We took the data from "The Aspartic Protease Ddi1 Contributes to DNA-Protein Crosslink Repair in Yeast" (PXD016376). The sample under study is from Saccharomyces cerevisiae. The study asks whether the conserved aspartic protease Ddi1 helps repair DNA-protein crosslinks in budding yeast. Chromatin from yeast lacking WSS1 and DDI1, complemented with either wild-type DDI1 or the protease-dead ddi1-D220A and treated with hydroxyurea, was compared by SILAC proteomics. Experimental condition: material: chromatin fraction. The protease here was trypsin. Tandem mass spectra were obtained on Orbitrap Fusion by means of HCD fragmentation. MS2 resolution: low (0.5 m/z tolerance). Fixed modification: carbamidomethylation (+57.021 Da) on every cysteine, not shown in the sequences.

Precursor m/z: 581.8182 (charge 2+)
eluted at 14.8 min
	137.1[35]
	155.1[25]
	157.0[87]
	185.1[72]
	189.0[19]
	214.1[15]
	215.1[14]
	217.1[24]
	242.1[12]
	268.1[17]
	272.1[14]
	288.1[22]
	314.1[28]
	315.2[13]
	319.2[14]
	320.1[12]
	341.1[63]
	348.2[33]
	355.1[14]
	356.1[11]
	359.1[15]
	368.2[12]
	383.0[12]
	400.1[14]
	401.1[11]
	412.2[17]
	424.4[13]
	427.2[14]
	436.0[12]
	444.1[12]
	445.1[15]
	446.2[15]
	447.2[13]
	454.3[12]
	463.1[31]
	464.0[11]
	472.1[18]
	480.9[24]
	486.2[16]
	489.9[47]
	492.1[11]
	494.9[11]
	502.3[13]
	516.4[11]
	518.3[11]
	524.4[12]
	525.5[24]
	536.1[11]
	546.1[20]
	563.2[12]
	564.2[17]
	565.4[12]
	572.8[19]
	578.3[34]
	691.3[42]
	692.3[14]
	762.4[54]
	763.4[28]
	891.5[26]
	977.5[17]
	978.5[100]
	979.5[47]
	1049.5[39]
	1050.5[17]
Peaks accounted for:
155.1,y1
348.2,y3
463.1,y4
578.3,y5
691.3,y6
762.4,y7
891.5,y8
978.5,y9
489.9,y9++
1049.5,y10
525.5,y10++
185.1,b2
272.1,b3
472.1,b5
137.1,y1-H2O
454.3,b5-H2O
157.0,a2
446.2,y4-NH3 or y8++
572.8,parent-H2O++
464.0,y4 isotope
692.3,y6 isotope
763.4,y7 isotope
979.5,y9 isotope
1050.5,y10 isotope
Interpretation: LASEAIDDGK[Label:13C(6)15N(2)]K[Label:13C(6)15N(2)], secure, 99%
Matched intensity: 57%
Backbone bonds with an ion: 9 of 10
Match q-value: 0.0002
Source protein: Glutamate synthase [NADH] (GLT1, Q12680)
Position in protein: 661-671
Observed mass: 1161.622 Da
Residues the ladder does not order: G9-K10